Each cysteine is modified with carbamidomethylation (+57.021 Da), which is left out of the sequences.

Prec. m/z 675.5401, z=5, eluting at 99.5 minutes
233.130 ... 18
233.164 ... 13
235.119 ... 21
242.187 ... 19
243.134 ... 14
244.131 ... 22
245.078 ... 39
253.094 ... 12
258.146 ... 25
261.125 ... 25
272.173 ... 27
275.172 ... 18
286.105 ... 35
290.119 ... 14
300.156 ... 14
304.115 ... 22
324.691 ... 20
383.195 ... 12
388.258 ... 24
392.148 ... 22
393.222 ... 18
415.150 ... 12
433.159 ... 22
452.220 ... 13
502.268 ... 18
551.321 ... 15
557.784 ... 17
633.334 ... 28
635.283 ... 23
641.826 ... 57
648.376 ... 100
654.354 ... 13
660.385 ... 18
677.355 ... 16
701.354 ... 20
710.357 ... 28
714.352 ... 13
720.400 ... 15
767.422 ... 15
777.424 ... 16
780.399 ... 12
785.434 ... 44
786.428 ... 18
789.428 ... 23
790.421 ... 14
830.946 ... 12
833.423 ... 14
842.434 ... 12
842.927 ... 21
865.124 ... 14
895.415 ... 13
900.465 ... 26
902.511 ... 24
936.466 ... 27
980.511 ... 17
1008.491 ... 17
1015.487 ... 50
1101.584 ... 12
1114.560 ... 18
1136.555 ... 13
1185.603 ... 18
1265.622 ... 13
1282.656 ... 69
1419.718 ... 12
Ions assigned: {"y5": 648.376, "y11": 1282.656, "y11++": 641.826, "y8": 1015.487, "y6": 785.434, "int. DE": 245.078, "int. STD-H2O": 286.105, "y12++": 710.357, "y7": 900.465, "int. PY": 261.125, "y2-NH3": 258.146, "y3": 388.258, "int. PAVN(+0.98)DH": 635.283, "int. DEF": 392.148, "int. DK": 244.131, "int. STDE": 433.159, "int. STD": 304.115, "int. HP": 235.119, "y12-H2O++": 701.354, "y5++": 324.691, "int. KL": 242.187, "int. PYLQ": 502.268, "y2": 275.172, "int. PY-CO": 233.130, "y6++": 393.222, "y10": 1185.603, "y9": 1114.560, "y17++": 980.511, "y9++": 557.784, "y20+++": 777.424, "y4": 551.321, "int. LE": 243.134, "int. AEV": 300.156, "b3": 290.119, "y11-NH3": 1265.622, "int. PAVN(+0.98)": 383.195, "y19++": 1101.584, "y14++": 830.946, "int. DH": 253.094, "y12": 1419.718}
Peptide matches:
1. AMSTDEFFDKLEAEVLKHPAVN(+0.98)DHPYLQK 99%
Modifications: deamidation on N22
Elemental formula: C152H229N37O48S
Monoisotopic mass: 3372.6336 Da
Precursor error: +9.0 ppm
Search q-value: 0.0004
Protein's organism: Kuenenia stuttgartiensis
Measured neutral mass: 3372.664 Da
Stretches of unproven order: A1-S3, T4-D9, L11-E12, A13-V15, L16-K17, Q28-K29

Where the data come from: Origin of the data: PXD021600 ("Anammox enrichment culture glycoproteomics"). Organisms in this study: Candidatus Kuenenia stuttgartensis and Candidatus Brocadia sapporoensis. Digested with trypsin. The instrument was Q Exactive, and the fragmentation method was HCD.